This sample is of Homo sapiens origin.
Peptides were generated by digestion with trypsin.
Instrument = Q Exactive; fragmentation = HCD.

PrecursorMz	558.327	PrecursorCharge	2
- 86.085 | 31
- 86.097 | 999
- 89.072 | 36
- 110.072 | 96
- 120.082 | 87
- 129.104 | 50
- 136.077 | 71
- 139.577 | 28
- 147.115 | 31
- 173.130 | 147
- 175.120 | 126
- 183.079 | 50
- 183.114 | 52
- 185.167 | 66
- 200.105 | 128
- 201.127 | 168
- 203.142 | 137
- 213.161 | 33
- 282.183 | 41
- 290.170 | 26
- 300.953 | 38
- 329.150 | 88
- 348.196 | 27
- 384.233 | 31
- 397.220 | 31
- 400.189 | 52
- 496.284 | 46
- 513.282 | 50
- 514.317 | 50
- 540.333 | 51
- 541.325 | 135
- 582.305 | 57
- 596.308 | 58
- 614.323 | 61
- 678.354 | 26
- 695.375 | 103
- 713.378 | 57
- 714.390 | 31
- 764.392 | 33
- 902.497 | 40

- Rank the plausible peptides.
  1. AQEALTVLSLA (near certain)

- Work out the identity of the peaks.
  86.097 imm. L/I, 201.127 internal-TV, 173.130 internal-TV-28, 203.142 y2, 200.105 b2, 695.375 b7-18, 329.150 b3, 185.167 internal-VL-28, 614.323 b6, 596.308 b6-18, 400.189 b4, 183.114 internal-TV-18, 183.079 b2-17, 213.161 internal-VL, 290.170 y3

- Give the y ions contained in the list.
  y2 and y3.